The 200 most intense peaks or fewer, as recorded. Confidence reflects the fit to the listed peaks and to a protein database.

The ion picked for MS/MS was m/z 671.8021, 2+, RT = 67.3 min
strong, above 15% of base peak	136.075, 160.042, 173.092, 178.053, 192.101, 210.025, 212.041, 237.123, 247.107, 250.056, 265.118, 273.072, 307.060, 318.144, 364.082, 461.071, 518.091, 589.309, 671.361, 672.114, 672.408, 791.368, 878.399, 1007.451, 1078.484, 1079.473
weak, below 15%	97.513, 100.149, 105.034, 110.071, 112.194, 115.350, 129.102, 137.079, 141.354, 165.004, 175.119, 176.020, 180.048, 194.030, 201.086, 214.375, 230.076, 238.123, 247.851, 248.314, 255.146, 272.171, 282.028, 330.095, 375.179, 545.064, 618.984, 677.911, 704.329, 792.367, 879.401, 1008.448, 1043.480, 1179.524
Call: YTAESSDTLCPR, high
Modifications: none; Formula: C55H87N15O22S; Calculated monoisotopic mass: 1341.5871 Da; Matched intensity: 41%; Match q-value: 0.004; Source protein: Isoleucine--tRNA ligase, mitochondrial (IARS2, Q9NSE4); Residues: 993-1004; Protein's organism: Homo sapiens; Observed mass: 1341.590 Da; Stretches of unproven order: T8-L9
Annotated peaks: 1078.484 (y10), 878.399 (y8), 136.075 (imm. Y), 237.123 (a2), 247.107 (b2-H2O), 265.118 (b2), 1007.451 (y9), 589.309 (y5), 791.368 (y7), 318.144 (b3-H2O), 173.092 (internal TA), 255.146 (y2-NH3), 879.401 (y8 isotope), 1008.448 (y9 isotope), 375.179 (y3), 272.171 (y2), 792.367 (y7 isotope), 704.329 (y6), 201.086 (internal AE), 1179.524 (y11), 175.119 (y1), 137.079 (imm. Y isotope), 238.123 (a2 isotope)

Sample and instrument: The study covers Homo sapiens and Mus musculus. The proteins had been digested by trypsin. Acquisition was done on Q Exactive.